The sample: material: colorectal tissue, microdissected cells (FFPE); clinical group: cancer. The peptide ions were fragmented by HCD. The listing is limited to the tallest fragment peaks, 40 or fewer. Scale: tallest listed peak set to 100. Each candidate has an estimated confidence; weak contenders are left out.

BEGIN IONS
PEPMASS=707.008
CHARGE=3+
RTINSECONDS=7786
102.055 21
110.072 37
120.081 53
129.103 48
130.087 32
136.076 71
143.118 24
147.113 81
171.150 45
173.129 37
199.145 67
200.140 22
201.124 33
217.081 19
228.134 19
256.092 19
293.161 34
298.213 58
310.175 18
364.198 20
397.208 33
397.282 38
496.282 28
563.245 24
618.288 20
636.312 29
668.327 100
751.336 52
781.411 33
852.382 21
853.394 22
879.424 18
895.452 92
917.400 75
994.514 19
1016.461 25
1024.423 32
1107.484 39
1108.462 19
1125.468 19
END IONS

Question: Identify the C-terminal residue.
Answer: That is lysine (K).

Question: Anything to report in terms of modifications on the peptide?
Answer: Yes. To report: acetylation on the N-terminus.

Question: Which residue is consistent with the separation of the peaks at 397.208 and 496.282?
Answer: The residue matching the gap of 99.074 is valine (V), residue mass 99.068.

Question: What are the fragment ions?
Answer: 110.072 imm H, 129.103 y1-H2O, 130.087 y1-NH3, 136.076 imm Y, 147.113 y1, 173.129 internal TV-CO, 200.140 internal NI-CO, 201.124 internal TV, 217.081 internal DT, 228.134 internal NI, 293.161 b2, 310.175 y2, 364.198 b3, 397.208 y3, 496.282 y4, 563.245 b12^2, 636.312 b7, 668.327 y6, 751.336 b8, 781.411 y7, 852.382 b9, 853.394 b18-NH3^2, 895.452 y8, 994.514 y9, 1024.423 b11, 1107.484 b12-H2O, 1125.468 b12

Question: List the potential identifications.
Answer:
  [Acetyl]-LHAGSGADTGDTVNIGDVSYK 99%

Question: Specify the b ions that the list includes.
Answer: b2, b3, b7, b8, b9, b11 and b12.

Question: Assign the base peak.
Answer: The signal at m/z 668.327 is annotated y6: the last 6 residues (GDVSYK), charge 1+.

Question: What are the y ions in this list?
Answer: y1, y2, y3, y4, y6, y7, y8 and y9.

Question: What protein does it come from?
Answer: von Willebrand factor A domain-containing protein 8 (VWA8, A3KMH1), residues 46 to 66.